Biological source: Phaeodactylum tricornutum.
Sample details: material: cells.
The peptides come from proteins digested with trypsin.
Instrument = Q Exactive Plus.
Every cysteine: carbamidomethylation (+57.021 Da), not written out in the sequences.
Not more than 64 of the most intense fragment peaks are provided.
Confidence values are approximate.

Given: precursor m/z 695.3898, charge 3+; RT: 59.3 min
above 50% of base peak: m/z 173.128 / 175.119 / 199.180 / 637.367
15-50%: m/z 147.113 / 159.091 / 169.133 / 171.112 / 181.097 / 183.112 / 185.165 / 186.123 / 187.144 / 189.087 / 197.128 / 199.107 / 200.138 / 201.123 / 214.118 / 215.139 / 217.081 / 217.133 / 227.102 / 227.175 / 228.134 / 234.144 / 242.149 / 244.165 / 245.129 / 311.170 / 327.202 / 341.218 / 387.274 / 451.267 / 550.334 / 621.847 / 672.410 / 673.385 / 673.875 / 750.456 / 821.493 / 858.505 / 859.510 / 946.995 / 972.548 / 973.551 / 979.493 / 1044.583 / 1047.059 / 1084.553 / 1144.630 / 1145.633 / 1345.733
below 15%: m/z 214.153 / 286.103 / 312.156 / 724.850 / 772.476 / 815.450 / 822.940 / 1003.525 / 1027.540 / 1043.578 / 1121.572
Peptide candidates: {"IINVIGEPVDEKGP[+15.9949]IFLSK": 0.15, "IINVIGEP[+15.9949]VDEKGPIFLSK": 0.10}
Annotation (first sequence): 147.11 = y1 +K, 234.14 = y2 +S, 1345.73 = y12, 822.94 = y15 2+ +IGE, 227.18 = b2 +II, 341.22 = b3 +N, 673.88 = b13-H2O 2+, 199.18 = a2